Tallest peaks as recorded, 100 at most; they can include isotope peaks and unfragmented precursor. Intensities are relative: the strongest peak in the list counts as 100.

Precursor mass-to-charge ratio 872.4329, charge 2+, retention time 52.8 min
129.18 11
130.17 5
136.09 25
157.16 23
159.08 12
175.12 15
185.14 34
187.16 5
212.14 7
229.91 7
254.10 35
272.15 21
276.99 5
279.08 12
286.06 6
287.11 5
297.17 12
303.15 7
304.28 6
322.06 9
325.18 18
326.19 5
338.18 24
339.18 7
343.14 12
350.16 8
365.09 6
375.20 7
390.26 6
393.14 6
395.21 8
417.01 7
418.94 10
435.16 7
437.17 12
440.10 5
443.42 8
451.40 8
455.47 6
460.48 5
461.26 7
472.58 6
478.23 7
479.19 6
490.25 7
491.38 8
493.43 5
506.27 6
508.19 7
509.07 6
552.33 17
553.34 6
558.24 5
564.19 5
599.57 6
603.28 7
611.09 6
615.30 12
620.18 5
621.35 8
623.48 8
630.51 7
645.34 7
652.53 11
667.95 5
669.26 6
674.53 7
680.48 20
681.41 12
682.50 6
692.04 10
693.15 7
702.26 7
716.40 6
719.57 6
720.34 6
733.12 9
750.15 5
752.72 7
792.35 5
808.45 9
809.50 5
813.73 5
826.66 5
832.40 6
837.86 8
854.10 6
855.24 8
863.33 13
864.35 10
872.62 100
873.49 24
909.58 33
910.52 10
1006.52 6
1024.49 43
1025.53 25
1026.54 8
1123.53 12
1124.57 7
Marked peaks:
mz,ion
136.09,immonium Y
157.16,a(2)
175.12,y(1)
185.14,b(2)
254.10,b(3)-H2O
272.15,b(3)
325.18,b(4)-H2O
338.18,y(2)
343.14,b(4)
451.40,y(3)
478.23,a(5)
506.27,b(5)
552.33,y(4)
553.34,y(4) M+1
603.28,b(6)-H2O
621.35,b(6)
680.48,y(5)
808.45,y(6)
809.50,y(6) M+1
863.33,parent-H2O^2
909.58,y(7)
910.52,y(7) M+1
1006.52,y(8)-H2O
1024.49,y(8)
1025.53,y(8) M+1
1123.53,y(9)
1124.57,y(9) M+1
Likeliest peptide: LASAYDVDTQQTIYR
Confidence: near certain, 99%
Mods: none
Theoretical neutral mass: 1742.8475 Da
Precursor error: +2.1 ppm
Matched intensity: 42%
Protein match: TonB-dependent receptor (NS258_10910, A0A147J7Z4)
Neutral mass: 1742.851 Da
Order taken from the database: L1-A2

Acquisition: Species in the dataset: Rhizobium sp. Leaf68 and Sphingomonas sp. Leaf257. Cell pellets lysed in urea with sonication, reduced, alkylated, trypsin digested, C18 desalted; analysed by nanoUPLC on Orbitrap Fusion Tribrid, 3% ACN/0.1% FA resolubilization. The proteins were cleaved with trypsin. Measured on Orbitrap Fusion (HCD). MS2 resolution: low (0.5 m/z tolerance).